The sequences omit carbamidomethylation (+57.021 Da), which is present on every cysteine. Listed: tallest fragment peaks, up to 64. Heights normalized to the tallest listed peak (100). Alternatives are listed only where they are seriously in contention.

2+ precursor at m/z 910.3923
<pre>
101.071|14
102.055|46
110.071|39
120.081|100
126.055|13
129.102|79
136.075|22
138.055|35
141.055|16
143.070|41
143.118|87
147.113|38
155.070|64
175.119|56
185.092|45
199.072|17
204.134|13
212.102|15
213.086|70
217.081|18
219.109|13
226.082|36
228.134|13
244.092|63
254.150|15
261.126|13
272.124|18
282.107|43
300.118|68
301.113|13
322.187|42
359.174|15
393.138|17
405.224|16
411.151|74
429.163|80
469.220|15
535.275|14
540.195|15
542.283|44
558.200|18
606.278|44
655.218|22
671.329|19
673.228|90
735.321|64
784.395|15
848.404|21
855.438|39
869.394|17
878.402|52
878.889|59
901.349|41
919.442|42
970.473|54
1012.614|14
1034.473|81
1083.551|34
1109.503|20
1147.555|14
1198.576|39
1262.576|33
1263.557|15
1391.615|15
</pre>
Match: [Delta:H(2)C(2)]-EGSEEDLDALEHM[Oxidation]FR [90%]
PTMs: an acetaldehyde adduct on the N-terminus and oxidation on M13
Calculated mass: 1818.7730 Da
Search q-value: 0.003
Protein match: Caspase-14 (CASP14, P31944)
Protein positions: 30-44
Measured neutral mass: 1818.770 Da
Explained peaks: 102.055 = Imm-E, 110.071 = Imm-H, 120.081 = Imm-F, 175.119 = y1, 185.092 = a2, 199.072 = int(SE-H2O), 213.086 = b2, 217.081 = int(SE), 272.124 = a3, 282.107 = b3-H2O, 300.118 = b3, 322.187 = y2, 405.224 = y3-CH4SO, 411.151 = b4-H2O, 429.163 = b4, 469.220 = y3, 540.195 = b5-H2O, 542.283 = y4-CH4SO, 558.200 = b5, 606.278 = y4, 655.218 = b6-H2O, 673.228 = b6, 735.321 = y5, 848.404 = y6, 855.438 = y7-CH4SO, 901.349 = b8, 919.442 = y7, 970.473 = y8-CH4SO, 1034.473 = y8, 1083.551 = y9-CH4SO, 1147.555 = y9, 1198.576 = y10-CH4SO, 1262.576 = y10, 1391.615 = y11

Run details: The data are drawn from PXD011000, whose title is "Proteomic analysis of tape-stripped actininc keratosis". The biological material was derived from Homo sapiens. Sample conditions: material: skin stratum corneum (tape strip); clinical group: normal skin. The peptides come from proteins digested with trypsin. MS2 spectra: HCD, acquired on Q Exactive.